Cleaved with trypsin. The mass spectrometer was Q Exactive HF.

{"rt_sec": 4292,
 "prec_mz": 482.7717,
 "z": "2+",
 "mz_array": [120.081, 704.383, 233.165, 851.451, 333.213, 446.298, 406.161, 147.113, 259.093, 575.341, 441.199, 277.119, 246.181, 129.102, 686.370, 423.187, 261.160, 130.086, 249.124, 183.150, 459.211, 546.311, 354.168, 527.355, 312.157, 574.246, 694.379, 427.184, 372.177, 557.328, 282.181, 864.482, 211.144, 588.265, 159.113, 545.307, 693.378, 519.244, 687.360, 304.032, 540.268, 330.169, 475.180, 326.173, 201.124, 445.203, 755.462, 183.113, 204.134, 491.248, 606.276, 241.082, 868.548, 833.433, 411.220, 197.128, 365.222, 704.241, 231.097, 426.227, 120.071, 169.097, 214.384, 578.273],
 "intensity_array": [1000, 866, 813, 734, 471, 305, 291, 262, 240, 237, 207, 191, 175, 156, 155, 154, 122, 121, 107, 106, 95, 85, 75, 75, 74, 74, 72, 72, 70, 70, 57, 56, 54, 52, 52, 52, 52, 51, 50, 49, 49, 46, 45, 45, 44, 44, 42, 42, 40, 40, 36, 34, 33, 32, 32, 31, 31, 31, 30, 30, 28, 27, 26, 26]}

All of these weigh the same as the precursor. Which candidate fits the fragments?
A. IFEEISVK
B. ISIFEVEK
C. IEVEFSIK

Answer: A

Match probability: 99%
Identified fragments: 120.081 is imm F; 129.102 is y1-H2O; 130.086 is y1-NH3; 147.113 is y1; 183.113 is int IS-H2O; 201.124 is int IS; 231.097 is int EE-CO; 233.165 is a2; 241.082 is int EE-H2O; 246.181 is y2; 249.124 is int FE-CO; 259.093 is int EE; 261.160 is b2; 277.119 is int FE; 312.157 is int EIS-H2O; 330.169 is int EIS; 333.213 is y3; 354.168 is int EEI-H2O; 372.177 is int EEI; 406.161 is int FEE; 426.227 is y7(2+); 446.298 is y4; 459.211 is int EEIS; 491.248 is a4; 519.244 is b4; 557.328 is y5-H2O; 575.341 is y5; 686.370 is y6-H2O; 687.360 is y6-NH3; 704.383 is y6; 833.433 is y7-H2O; 851.451 is y7